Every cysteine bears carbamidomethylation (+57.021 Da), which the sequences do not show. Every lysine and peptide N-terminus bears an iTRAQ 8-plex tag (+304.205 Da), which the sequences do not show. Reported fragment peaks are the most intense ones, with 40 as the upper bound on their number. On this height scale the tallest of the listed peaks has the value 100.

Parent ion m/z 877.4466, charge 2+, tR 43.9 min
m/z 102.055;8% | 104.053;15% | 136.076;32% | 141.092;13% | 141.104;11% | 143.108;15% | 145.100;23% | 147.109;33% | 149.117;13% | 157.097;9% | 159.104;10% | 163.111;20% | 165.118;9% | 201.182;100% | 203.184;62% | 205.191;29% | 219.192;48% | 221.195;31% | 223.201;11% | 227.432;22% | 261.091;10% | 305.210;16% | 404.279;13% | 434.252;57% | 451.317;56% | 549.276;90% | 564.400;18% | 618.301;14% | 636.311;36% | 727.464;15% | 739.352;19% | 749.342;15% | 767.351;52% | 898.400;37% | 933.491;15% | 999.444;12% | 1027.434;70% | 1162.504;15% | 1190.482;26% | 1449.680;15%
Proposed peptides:
1. EDSMMEYLK [near certain]
Modifications: only the fixed ones; Chemical formula: C62[13C]14H124N16[15N]2O24S2; Error: -5.8 ppm; Intensity explained: 55%; Order not fixed by the main ion series: none
Labelled peaks: 451.32 y1 +K; 564.40 y2 +L; 727.46 y3 +Y; 434.25 b1 +E; 549.28 b2 +D; 636.31 b3 +S; 767.35 b4 +M; 898.40 b5 +M; 1027.43 b6 +E; 1190.48 b7 +Y; 618.30 b3-18; 749.34 b4-18; 739.35 a4; 999.44 a6; 1162.50 a7; 261.09 internal ME; 102.06 E immonium; 104.05 M immonium; 136.08 Y immonium; 305.21 tag ion

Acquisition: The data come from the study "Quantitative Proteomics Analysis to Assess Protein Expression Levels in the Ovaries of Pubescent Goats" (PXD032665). The sample under study is from Capra hircus. Sample conditions: strain: Anhui white goat; material: ovary; itraq mix: prepubertal and pubertal ovaries. The digestion used trypsin. Instrument of acquisition: Q Exactive HF.